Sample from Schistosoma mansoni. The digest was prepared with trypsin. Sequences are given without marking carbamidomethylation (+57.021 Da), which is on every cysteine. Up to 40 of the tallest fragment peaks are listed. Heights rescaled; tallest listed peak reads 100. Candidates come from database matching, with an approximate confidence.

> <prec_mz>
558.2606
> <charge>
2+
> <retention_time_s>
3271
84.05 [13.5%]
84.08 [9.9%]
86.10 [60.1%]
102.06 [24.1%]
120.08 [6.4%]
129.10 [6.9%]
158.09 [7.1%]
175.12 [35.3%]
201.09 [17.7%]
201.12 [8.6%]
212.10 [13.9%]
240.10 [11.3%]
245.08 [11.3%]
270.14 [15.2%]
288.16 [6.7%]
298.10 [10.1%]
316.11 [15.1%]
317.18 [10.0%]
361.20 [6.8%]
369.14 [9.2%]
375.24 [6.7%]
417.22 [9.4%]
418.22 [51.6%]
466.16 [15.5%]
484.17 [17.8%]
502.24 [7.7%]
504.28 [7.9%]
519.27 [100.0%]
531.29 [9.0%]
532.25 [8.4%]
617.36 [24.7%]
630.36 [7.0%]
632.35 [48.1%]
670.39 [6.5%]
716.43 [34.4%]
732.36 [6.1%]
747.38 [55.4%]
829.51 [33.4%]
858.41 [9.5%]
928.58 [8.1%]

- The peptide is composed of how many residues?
  10 residues in total.

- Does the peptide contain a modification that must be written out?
  Yes. On the peptide: cyclisation to pyroglutamate on the N-terminus.

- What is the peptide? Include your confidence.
    (pyro)-QGAEDITGWR - 0.99

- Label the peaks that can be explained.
  a1 84.05
Imm-L/I 86.10
Imm-E 102.06
y1-17 158.09
y1 175.12
int AE 201.09
a3 212.10
b3 240.10
int ED 245.08
int AED-18 298.10
int AED 316.11
y2 361.20
b4 369.14
y3 418.22
b5-18 466.16
b5 484.17
y4-17 502.24
y4 519.27
y5 632.35
y6 747.38
y7-18 858.41
Probably co-isolated: STVLVLESLR, charge 2, m/z 558.84; its peaks: b3 288.16, y3 375.24, y4 504.28, y5 617.36, y6 716.43, y7 829.51, y8 928.58